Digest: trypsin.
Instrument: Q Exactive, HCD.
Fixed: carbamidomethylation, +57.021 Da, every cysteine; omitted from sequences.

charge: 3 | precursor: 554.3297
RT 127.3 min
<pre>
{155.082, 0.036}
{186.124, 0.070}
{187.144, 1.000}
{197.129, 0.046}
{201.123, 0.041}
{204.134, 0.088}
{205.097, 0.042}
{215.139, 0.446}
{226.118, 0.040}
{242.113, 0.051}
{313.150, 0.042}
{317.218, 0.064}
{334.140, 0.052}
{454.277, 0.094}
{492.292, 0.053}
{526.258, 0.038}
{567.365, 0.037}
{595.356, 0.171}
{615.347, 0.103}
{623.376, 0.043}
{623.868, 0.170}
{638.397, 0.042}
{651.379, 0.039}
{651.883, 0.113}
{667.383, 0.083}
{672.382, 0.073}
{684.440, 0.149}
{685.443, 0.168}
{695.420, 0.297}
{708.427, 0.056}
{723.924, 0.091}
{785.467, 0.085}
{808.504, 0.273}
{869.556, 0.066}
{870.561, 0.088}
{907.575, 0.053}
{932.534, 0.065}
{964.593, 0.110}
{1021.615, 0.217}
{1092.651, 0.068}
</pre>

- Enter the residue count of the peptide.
  Length: 18 residues.

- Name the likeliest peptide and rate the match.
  {"TILSGPAGGVIGALHLGK": "99%"}

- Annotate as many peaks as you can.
  y2 +GK 204.13, y3 +L 317.22, y4 +H 454.28, y5 +L 567.37, y6 +A 638.40, y7 +G 695.42, y8 +I 808.50, y9 +V 907.58, y10 +G 964.59, y11 +G 1021.62, y12 +A 1092.65, y13++ +P 595.36, y14++ +G 623.87, y15++ +S 667.38, y16++ +L 723.92, b2 +TI 215.14, y2-H2O 186.12, b2-H2O 197.13, a2 187.14, internal GP 155.08, internal LS 201.12, internal GPA 226.12, internal SGP 242.11, internal SGPA 313.15

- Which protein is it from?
  N-methylhydantoinase A (hyuA, O66925), residues 247 to 264.

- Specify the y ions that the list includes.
  y2, y3, y4, y5, y6, y7, y8, y9, y10, y11, y12, y13, y14, y15 and y16.

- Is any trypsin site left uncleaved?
  Missed sites: 0.